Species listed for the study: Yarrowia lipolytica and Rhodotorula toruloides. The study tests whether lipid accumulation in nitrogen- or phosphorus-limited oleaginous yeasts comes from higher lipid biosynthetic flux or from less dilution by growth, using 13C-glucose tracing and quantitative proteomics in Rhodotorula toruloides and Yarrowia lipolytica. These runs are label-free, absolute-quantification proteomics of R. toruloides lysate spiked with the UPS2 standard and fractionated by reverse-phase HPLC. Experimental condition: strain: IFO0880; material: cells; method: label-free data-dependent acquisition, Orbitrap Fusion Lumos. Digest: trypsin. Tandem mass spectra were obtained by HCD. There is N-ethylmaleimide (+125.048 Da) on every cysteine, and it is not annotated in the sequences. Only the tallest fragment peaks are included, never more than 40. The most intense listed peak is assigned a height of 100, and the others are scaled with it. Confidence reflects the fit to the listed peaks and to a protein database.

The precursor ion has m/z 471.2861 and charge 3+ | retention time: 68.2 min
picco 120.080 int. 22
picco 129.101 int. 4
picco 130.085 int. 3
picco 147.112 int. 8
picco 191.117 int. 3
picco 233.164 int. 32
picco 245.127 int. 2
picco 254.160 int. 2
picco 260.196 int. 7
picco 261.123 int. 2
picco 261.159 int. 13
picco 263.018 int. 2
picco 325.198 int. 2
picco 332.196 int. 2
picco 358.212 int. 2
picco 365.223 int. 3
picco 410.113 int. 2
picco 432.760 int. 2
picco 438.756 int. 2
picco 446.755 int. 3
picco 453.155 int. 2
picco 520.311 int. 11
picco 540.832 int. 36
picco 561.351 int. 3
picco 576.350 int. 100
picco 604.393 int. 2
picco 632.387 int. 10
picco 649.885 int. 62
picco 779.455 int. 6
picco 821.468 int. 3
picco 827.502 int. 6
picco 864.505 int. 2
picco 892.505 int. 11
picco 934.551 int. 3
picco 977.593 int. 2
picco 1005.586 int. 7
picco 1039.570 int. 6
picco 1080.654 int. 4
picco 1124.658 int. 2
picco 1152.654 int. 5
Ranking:
- LFAPRPPLPYLK [secure, 99%]
Elemental formula: C71H110N16O14 | Error: -1.6 ppm | Matched intensity: 83% | Backbone bonds with an ion: 8 of 11 | Observed mass: 1410.836 Da | Order not fixed by the main ion series: P4-R5, P9-Y10
Ion assignments: 147.112 = y1; 260.196 = y2; 520.311 = y4; 827.502 = y7; 1080.654 = y9; 540.832 = y9(2+); 576.350 = y10(2+); 649.885 = y11(2+); 261.159 = b2; 332.196 = b3; 779.455 = b7; 1152.654 = b10; 129.101 = y1-18; 130.085 = y1-17; 233.164 = a2; 1124.658 = a10; 254.160 = internal PR; 261.123 = internal PY; 325.198 = internal APR; 561.351 = internal PRPPL; 120.080 = imm(F)